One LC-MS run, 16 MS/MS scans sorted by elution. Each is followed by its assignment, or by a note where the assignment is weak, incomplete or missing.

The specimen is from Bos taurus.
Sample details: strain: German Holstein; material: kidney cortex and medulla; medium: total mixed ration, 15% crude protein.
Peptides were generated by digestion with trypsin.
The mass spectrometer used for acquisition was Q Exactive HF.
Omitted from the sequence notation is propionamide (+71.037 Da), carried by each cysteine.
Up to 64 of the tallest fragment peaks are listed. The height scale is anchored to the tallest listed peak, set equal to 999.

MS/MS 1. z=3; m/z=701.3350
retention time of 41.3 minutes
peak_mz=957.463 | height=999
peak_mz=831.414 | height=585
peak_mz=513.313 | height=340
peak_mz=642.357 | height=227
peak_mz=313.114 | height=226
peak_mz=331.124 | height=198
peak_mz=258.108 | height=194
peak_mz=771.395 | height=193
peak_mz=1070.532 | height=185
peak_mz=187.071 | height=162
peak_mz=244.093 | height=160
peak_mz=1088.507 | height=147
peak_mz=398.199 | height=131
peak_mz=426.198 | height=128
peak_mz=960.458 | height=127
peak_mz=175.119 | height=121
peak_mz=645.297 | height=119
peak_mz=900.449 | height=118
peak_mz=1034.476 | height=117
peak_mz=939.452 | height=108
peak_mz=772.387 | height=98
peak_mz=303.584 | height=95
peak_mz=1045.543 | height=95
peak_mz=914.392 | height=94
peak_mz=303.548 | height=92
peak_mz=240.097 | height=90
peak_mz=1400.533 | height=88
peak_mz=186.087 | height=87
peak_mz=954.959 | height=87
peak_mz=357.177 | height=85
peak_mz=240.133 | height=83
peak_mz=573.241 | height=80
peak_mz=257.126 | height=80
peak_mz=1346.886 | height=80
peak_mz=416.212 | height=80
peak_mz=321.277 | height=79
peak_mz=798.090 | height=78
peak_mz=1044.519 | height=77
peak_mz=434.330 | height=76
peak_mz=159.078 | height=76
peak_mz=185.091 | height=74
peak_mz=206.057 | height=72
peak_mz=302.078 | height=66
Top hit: NAASGGGGVGDAVQEPTTGNWR at M+1 - 0.90
Labelled peaks: 175.119 y1 +R | 831.414 y7 | 416.212 y7^2 | 960.458 y8 +E | 1088.507 y9 +Q | 186.087 b2 +NA | 257.126 b3 +A | 914.392 b12 | 240.097 b3-17 | 244.093 internal-GDA | 357.177 internal-VQE

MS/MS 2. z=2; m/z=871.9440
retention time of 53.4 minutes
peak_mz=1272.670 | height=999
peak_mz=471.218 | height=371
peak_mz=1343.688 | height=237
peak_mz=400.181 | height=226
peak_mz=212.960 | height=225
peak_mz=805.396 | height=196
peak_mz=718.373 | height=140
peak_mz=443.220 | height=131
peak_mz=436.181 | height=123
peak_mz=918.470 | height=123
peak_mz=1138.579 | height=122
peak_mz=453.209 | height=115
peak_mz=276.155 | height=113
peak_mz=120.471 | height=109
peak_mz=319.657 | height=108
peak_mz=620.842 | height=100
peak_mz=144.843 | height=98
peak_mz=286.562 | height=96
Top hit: PSSQAPSGLLSLEAEEK - 0.90
Labelled peaks: 276.155 y2 +EK | 718.373 y6 | 805.396 y7 +S | 918.470 y8 +L | 1272.670 y12 | 1343.688 y13 +A | 400.181 b4 | 471.218 b5 +A | 453.209 b5-18

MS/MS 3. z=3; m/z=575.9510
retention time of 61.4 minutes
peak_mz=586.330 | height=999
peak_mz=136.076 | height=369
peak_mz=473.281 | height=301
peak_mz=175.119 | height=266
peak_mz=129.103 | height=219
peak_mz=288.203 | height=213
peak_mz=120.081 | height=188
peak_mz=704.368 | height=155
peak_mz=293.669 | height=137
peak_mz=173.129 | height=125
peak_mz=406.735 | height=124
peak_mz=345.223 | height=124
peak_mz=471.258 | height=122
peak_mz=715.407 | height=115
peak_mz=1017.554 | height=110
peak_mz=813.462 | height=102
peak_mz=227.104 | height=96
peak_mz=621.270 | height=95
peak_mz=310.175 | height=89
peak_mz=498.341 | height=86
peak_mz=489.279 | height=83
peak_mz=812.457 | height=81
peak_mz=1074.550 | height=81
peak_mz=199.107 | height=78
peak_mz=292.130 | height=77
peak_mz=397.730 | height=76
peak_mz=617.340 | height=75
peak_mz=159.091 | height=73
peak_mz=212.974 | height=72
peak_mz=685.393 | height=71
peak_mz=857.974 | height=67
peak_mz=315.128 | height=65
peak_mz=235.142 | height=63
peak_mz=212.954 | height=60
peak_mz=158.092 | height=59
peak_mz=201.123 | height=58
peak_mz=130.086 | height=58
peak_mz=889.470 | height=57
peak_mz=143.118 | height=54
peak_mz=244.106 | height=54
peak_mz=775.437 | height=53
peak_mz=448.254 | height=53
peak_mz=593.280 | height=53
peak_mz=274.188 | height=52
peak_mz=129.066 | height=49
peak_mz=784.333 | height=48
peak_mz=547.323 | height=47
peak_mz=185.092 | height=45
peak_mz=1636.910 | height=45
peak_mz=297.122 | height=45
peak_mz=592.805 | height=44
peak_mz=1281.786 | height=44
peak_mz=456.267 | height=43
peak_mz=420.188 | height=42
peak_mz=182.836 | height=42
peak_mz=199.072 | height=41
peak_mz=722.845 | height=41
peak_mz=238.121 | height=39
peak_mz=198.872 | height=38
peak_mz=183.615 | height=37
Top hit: YGVDWYQQVPGSGLR at M+1 - 0.99
Labelled peaks: 175.119 y1 +R | 288.203 y2 +L | 345.223 y3 +G | 489.279 y5 +GS | 586.330 y6 +P | 293.669 y6^2 | 685.393 y7 +V | 813.462 y8 +Q | 471.258 y9^2 +Q | 621.270 b5 | 784.333 b6 +Y | 158.092 y1-17 | 292.130 internal-YQ | 420.188 internal-YQQ | 136.076 imm. Y | 159.091 imm. W

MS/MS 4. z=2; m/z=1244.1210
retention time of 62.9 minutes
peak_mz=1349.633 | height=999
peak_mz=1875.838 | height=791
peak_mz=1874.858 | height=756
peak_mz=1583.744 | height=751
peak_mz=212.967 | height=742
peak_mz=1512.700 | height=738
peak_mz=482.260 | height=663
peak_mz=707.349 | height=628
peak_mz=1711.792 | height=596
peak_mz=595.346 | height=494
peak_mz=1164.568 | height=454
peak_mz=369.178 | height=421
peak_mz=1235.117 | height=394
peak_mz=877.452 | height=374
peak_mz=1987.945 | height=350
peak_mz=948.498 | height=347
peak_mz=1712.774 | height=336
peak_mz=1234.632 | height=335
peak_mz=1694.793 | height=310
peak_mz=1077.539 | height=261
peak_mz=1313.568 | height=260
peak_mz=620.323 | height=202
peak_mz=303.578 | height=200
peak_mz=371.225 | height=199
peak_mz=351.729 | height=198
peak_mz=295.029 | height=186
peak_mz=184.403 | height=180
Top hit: QTGVLLYQAYGQSEAGISCGTLR at M+1 - 0.90; alternatively Q[Deamidated]TGVLLYQAYGQSEAGISCGTLR - 0.05
Labelled peaks for the leading candidate: 620.323 y5 | 707.349 y6 +S | 877.452 y8 +GI | 948.498 y9 +A | 1077.539 y10 +E | 1164.568 y11 +S | 1349.633 y13 +GQ | 1512.700 y14 +Y | 1583.744 y15 +A | 1711.792 y16 +Q | 1874.858 y17 +Y | 1987.945 y18 +L | 1694.793 y16-17 | 369.178 b4-17 | 482.260 b5-17 | 595.346 b6-17 | 1234.632 prec-18^2 | 1235.117 prec-17^2 | 371.225 internal-TGVL

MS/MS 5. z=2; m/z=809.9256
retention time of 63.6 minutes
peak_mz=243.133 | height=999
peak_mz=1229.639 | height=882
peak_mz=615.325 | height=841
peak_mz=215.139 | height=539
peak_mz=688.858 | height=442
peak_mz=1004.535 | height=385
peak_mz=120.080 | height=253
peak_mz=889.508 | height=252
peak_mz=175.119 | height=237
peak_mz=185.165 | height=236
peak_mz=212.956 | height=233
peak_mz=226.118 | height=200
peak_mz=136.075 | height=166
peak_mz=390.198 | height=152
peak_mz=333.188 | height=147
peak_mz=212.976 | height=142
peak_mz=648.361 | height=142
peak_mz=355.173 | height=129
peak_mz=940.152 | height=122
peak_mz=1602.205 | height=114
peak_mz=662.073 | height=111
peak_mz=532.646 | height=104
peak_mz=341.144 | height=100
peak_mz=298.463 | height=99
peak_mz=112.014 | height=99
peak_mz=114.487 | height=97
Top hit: VE[Methyl]FPQDQLTTLTGR - 0.90
Labelled peaks: 175.119 y1 +R | 333.188 y3 +TG | 648.361 y6 +TTL | 889.508 y8 +QL | 1004.535 y9 +D | 1229.639 y11 +PQ | 688.858 y12^2 +F | 243.133 b2 +VE[Methyl] | 390.198 b3 +F | 615.325 b5 +PQ | 215.139 a2 | 226.118 internal-PQ | 341.144 internal-PQD | 120.080 imm. F

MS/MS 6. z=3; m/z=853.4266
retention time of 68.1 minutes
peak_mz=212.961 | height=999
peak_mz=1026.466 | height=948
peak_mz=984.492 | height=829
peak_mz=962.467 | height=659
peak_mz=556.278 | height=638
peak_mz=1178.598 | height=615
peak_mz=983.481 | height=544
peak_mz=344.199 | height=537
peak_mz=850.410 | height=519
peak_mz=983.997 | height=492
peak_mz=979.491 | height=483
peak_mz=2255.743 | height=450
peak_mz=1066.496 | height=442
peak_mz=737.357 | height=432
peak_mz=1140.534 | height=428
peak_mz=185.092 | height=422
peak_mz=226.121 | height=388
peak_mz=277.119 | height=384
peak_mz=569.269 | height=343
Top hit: EFLTTPPSITTETISTTM[Oxidation]ENSLK at M+1 - 0.60
Labelled peaks: 737.357 y6 | 1026.466 y9 +STT | 983.481 y18^2 | 277.119 b2 +EF

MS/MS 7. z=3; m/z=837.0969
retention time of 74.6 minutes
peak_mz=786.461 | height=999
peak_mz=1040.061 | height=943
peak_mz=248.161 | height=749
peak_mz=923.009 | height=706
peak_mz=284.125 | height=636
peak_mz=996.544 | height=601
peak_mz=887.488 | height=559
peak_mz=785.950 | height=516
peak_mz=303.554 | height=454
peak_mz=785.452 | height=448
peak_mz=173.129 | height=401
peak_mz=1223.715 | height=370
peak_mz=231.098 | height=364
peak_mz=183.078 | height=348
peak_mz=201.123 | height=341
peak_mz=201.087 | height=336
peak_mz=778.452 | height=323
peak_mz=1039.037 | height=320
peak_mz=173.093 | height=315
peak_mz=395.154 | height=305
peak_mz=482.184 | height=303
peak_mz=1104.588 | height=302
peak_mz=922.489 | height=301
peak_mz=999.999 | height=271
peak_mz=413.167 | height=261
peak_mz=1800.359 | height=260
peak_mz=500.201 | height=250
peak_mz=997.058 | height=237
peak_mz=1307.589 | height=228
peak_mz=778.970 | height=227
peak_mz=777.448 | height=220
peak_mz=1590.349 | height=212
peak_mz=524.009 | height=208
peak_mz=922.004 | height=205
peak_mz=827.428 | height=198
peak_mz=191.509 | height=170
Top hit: EATESFASDPILYRP[Oxidation]VAVALDTK - 0.20; alternatively EATESFASDP[Oxidation]ILYRPVAVALDTK - 0.15
Labelled peaks for the leading candidate: 248.161 y2 +TK | 786.461 y14^2 | 887.488 y16^2 +SD | 923.009 y17^2 +A | 996.544 y18^2 +F | 1040.061 y19^2 +S | 1104.588 y20^2 +E | 201.087 b2 +EA | 183.078 b2-18 | 284.125 b3-18 | 413.167 b4-18 | 500.201 b5-18 | 173.093 a2 | 231.098 internal-TE

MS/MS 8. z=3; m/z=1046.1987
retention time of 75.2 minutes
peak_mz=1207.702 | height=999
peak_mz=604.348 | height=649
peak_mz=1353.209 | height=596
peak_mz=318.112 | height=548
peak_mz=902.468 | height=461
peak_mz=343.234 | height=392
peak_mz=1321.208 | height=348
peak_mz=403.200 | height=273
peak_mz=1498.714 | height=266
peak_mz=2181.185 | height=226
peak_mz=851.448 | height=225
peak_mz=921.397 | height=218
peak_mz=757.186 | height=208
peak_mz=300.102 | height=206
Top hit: EMGLPPETEAILDKDM[Oxidation]AAPPETEVIVPVK at M+1 - 0.55
Labelled peaks: 343.234 y3 +PVK | 1207.702 y11 | 604.348 y11^2 | 1353.209 y25^2 | 318.112 b3 +EMG | 1321.208 y25-64^2 | 300.102 b3-18

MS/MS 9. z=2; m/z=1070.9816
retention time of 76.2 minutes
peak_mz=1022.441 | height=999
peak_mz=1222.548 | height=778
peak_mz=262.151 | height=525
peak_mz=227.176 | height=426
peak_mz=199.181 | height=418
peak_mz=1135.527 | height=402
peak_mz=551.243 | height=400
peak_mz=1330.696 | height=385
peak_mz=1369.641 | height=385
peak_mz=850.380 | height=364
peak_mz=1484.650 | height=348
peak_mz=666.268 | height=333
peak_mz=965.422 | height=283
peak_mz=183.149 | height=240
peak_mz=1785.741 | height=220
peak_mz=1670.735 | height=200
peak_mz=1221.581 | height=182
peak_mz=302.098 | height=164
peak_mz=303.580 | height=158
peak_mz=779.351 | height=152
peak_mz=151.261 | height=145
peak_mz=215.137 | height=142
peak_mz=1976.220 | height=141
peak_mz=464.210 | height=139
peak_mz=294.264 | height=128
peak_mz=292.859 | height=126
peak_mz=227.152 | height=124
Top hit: LLEDGEDFSLGDALDSSN[Deamidated]SR - 0.99
Labelled peaks: 262.151 y2 +SR | 464.210 y4 +SN[Deamidated] | 551.243 y5 +S | 666.268 y6 +D | 779.351 y7 +L | 965.422 y9 +DA | 1022.441 y10 +G | 1135.527 y11 +L | 1222.548 y12 +S | 1484.650 y14 +DF | 1785.741 y17 +DGE | 227.176 b2 +LL | 199.181 a2 | 302.098 internal-EDG

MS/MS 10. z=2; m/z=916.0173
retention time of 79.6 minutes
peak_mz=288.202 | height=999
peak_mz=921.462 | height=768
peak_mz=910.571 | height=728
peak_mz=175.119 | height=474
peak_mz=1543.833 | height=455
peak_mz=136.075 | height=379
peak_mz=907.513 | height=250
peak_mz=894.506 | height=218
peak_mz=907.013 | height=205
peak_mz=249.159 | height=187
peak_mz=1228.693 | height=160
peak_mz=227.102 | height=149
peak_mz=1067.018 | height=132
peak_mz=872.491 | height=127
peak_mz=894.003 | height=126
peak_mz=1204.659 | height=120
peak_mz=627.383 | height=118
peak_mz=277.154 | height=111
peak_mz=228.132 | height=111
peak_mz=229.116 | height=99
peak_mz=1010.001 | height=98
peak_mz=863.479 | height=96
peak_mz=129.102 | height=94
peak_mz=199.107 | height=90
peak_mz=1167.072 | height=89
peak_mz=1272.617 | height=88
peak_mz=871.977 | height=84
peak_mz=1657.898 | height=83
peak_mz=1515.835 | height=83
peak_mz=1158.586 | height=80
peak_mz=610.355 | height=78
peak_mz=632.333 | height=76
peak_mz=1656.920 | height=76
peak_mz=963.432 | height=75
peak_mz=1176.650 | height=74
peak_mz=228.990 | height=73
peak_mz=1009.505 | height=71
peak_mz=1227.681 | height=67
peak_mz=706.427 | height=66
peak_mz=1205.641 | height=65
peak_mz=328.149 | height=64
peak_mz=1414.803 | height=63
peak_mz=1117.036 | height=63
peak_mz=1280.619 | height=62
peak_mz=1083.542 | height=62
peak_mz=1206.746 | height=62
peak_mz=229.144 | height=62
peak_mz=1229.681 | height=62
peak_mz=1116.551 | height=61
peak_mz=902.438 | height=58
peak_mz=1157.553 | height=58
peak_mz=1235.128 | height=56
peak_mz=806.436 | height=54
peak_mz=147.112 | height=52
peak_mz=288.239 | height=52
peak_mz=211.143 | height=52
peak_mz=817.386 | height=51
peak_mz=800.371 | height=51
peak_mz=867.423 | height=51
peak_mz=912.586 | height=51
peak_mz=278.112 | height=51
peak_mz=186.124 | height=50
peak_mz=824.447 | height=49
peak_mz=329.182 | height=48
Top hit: unknown

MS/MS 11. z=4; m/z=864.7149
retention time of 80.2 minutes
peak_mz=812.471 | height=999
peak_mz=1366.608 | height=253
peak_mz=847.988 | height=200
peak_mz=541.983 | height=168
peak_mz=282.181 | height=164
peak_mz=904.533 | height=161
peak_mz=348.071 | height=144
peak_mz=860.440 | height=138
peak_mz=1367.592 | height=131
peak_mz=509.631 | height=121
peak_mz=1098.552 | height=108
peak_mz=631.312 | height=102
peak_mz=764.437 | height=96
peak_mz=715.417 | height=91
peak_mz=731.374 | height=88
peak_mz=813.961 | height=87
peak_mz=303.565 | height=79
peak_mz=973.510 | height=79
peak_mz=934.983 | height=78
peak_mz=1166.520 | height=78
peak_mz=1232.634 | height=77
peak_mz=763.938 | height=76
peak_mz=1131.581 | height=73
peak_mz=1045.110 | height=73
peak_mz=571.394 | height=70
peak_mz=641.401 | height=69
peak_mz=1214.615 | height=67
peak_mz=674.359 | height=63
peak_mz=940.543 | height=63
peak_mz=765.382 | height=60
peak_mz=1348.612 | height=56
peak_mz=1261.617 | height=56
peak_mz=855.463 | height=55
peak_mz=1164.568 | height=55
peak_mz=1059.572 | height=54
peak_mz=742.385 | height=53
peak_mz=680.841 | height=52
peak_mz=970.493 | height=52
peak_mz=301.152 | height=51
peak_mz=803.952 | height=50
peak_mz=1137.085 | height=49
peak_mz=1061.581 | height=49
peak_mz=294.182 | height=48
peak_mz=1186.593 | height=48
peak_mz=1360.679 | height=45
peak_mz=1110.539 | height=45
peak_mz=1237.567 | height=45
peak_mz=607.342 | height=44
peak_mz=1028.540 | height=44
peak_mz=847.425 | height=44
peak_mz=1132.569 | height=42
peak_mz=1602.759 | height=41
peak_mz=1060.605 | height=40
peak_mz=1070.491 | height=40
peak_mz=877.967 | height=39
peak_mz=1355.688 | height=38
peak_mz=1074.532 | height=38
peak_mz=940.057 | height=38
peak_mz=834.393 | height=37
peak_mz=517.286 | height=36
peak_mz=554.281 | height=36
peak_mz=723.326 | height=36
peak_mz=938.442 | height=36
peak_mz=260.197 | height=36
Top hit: EAPAGPLEEDDLEPLALAPPPAPRPPQDLIGLR at M+1 - 0.90
Labelled peaks: 571.394 y5 | 715.417 y13^2 | 763.938 y14^2 +P | 509.631 y14^3 | 812.471 y15^2 +P | 541.983 y15^3 | 847.988 y16^2 +A | 904.533 y17^2 +L | 940.057 y18^2 +A | 1045.110 y20^2 +PL | 765.382 b8 | 1237.567 b12 | 1366.608 b13 +E | 803.952 y15-17^2 | 1348.612 b13-18 | 282.181 internal-PLA | 764.437 y14^2 13C

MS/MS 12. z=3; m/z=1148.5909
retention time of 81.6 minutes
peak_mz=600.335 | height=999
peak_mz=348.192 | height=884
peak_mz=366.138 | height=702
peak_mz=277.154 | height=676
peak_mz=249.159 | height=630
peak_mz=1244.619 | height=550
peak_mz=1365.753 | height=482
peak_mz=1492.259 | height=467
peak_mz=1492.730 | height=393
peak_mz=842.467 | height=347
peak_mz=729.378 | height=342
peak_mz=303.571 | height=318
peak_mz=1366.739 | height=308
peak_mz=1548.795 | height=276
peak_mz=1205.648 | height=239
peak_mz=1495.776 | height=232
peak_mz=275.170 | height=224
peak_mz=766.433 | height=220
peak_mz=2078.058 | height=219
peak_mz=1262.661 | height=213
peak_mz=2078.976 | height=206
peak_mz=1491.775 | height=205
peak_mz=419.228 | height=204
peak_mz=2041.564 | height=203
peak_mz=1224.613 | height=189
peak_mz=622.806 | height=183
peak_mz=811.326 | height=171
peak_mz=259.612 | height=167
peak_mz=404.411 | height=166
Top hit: YIAIASTTVETTDPEKEVEPALELLEPIDQK at M+1 - 0.25
Labelled peaks: 275.170 y2 +QK | 600.335 y5 +PID | 729.378 y6 +E | 842.467 y7 +L | 1365.753 y12 | 1491.775 y27^2 | 277.154 b2 +YI | 348.192 b3 +A | 2078.058 b19 | 1244.619 b23^2 | 249.159 a2

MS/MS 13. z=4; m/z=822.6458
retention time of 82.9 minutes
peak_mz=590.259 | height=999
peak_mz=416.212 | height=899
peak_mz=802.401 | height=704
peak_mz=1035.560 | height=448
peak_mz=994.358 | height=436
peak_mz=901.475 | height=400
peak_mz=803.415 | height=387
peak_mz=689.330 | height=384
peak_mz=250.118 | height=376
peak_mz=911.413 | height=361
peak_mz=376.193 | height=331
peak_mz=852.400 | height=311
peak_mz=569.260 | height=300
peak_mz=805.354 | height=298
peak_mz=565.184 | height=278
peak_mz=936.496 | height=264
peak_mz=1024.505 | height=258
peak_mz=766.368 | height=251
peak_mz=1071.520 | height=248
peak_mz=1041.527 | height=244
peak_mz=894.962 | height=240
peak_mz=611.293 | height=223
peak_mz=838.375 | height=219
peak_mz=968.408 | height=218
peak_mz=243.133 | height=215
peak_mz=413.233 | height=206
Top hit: NYDGDVQSDILAQGFGSLGLM[Oxidation]TSVLVCPDGK at M+1 - 0.60
Labelled peaks: 416.212 y4 | 590.259 y5 +C | 689.330 y6 +V | 802.401 y7 +L | 901.475 y8 +V | 565.184 b5 | 994.358 b9 | 250.118 a2 | 413.233 internal-DILA

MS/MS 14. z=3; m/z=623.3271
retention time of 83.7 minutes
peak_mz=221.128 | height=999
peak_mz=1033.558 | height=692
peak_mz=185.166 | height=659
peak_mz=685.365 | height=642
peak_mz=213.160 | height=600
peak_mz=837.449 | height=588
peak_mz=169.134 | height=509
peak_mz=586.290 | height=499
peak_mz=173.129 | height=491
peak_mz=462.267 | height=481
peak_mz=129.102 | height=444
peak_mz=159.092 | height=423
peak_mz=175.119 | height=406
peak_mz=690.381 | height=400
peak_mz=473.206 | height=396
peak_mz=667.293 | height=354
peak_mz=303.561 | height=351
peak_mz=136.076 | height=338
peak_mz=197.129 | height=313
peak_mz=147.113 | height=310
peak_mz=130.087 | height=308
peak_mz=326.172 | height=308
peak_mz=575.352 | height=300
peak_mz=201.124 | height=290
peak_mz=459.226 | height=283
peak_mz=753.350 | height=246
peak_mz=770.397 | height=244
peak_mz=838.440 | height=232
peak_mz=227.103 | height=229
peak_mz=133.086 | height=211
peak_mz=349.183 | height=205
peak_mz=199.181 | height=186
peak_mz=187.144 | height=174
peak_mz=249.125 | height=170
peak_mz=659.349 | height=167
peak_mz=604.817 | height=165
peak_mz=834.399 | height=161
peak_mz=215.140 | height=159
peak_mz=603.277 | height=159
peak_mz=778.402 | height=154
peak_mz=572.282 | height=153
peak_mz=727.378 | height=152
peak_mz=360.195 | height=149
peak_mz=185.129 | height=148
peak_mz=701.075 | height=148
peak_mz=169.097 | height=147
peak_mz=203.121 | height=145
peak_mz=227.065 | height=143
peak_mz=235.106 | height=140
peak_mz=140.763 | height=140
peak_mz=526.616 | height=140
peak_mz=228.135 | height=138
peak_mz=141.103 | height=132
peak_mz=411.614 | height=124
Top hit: TFPEVM[Oxidation]IPVFDILSSR at M+1 - 0.90; alternatively TFP[Oxidation]EVMIPVFDILSSR at M+1 - 0.05
Labelled peaks for the leading candidate: 175.119 y1 +R | 349.183 y3 +SS | 462.267 y4 +L | 575.352 y5 +I | 690.381 y6 +D | 837.449 y7 +F | 1033.558 y9 +PV | 249.125 b2 +TF | 834.399 b7 | 221.128 a2 | 326.172 internal-PEV | 360.195 internal-VM[Oxidation]I | 459.226 internal-PVFD | 473.206 internal-PEVM[Oxidation] | 586.290 internal-PEVM[Oxidation]I

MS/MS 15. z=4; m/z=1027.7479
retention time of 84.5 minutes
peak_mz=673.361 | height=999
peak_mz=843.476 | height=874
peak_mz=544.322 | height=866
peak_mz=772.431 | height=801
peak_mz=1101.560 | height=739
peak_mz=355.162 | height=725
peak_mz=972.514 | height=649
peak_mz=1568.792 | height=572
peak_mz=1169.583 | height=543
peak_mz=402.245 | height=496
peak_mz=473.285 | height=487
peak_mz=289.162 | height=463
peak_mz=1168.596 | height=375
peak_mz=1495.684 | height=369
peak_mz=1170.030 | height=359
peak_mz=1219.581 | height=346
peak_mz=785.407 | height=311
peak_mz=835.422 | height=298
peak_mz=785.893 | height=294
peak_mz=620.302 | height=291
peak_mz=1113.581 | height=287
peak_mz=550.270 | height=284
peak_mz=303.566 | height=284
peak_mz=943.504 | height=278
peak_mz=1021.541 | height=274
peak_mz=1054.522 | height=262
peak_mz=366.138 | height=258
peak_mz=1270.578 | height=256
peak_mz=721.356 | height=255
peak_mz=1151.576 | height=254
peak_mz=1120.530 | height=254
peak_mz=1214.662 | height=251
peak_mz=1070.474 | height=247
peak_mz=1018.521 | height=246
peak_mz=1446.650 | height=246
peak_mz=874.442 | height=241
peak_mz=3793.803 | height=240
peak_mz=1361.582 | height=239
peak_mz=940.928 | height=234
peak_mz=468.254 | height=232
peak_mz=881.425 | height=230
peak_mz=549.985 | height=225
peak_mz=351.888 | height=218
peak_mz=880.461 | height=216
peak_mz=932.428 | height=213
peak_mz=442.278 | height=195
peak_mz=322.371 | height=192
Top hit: SHPLDPINTEDFEQECGVGVVVTPEQIEEAVEAAINR at M+2 - 0.90
Labelled peaks: 289.162 y2 +NR | 402.245 y3 +I | 473.285 y4 +A | 544.322 y5 +A | 673.361 y6 +E | 772.431 y7 +V | 843.476 y8 +A | 972.514 y9 +E | 1101.560 y10 +E | 1214.662 y11 +I | 1568.792 y14 +PEQ | 835.422 y15^2 +T | 550.270 b5 | 874.442 b8 +PIN | 1219.581 b11 +TED | 1495.684 b13 +FE | 1070.474 b19^2 | 1446.650 b26^2 | 1168.596 y22-18^2 | 355.162 internal-PEQ

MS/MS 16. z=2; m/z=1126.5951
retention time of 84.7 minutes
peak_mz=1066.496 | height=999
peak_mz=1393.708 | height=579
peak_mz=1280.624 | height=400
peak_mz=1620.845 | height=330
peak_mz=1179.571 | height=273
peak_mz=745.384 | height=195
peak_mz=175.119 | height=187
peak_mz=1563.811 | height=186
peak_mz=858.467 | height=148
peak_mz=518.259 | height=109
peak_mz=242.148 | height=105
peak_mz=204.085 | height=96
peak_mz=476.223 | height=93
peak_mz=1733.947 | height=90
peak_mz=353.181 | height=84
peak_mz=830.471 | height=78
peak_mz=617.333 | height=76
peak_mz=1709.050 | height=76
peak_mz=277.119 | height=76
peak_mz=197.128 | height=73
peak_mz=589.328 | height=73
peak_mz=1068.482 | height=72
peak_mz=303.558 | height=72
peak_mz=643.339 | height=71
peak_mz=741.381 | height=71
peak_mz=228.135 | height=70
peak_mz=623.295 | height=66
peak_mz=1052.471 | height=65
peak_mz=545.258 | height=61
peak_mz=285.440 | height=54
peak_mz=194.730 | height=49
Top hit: AAVFELGGILTLPSATSFWDR at M+1 - 0.99
Labelled peaks: 175.119 y1 +R | 476.223 y3 +WD | 623.295 y4 +F | 1066.496 y9 | 1179.571 y10 +L | 1280.624 y11 +T | 1393.708 y12 +L | 1563.811 y14 +GI | 1620.845 y15 +G | 1733.947 y16 +L | 242.148 b3 +AAV | 518.259 b5 +FE | 745.384 b8 +LGG | 858.467 b9 +I | 830.471 a9 | 228.135 internal-LGG | 277.119 internal-FE